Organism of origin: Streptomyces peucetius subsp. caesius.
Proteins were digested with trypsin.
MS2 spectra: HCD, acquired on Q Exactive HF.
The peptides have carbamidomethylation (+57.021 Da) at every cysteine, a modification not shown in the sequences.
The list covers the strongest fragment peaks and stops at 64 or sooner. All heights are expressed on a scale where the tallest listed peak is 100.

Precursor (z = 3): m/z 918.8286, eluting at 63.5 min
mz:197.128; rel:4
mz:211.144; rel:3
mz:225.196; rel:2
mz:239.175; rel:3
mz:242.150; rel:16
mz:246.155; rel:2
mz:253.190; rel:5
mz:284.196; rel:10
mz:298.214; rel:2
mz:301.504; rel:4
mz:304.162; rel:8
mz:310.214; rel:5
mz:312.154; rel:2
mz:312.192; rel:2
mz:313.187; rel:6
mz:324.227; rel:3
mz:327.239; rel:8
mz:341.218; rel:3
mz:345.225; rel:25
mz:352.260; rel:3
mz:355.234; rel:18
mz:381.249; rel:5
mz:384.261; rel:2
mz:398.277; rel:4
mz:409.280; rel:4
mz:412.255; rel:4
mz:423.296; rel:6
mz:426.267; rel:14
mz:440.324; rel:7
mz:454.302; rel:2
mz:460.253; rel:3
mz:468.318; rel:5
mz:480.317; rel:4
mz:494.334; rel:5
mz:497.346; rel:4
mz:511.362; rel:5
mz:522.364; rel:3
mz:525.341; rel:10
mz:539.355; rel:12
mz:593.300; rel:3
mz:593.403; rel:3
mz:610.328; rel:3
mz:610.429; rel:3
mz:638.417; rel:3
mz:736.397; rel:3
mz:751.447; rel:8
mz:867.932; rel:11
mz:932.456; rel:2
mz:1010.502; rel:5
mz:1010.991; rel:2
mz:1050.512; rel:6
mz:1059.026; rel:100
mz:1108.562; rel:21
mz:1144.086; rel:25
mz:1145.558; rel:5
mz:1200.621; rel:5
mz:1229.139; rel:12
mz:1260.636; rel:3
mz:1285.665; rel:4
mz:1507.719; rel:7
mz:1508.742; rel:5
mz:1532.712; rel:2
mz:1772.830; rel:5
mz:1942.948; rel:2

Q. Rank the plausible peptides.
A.
1. ALLGLAVPGVEARPCGSAGLEYLDVAR | 0.99

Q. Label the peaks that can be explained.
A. 246.155 [y2+] | 345.225 [y3+] | 460.253 [y4+] | 736.397 [y6+] | 1507.719 [y14+] | 867.932 [y16++] | 932.456 [y17++] | 1010.502 [y19++] | 1059.026 [y20++] | 1108.562 [y21++] | 1144.086 [y22++] | 1200.621 [y23++] | 1229.139 [y24++] | 1285.665 [y25++] | 298.214 [b3+] | 355.234 [b4+] | 468.318 [b5+] | 539.355 [b6+] | 638.417 [b7+] | 1050.512 [y20-NH3++] | 327.239 [a4+] | 440.324 [a5+] | 511.362 [a6+] | 610.429 [a7+] | 197.128 [int VP] | 242.150 [int GLA] | 284.196 [int LLG] | 341.218 [int GLAV] | 381.249 [int LAVP] | 610.328 [int PGVEAR]

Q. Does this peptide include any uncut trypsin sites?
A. Zero missed sites.

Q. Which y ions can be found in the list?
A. y2, y3, y4, y6, y14, y16, y17, y19, y20, y21, y22, y23, y24 and y25.

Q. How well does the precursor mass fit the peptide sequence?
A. Theory gives m/z 918.8251; the error is then +3.8 ppm.

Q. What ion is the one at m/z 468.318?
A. m/z 468.318 is due to b5+, that is, the first 5 residues (ALLGL), charge 1+.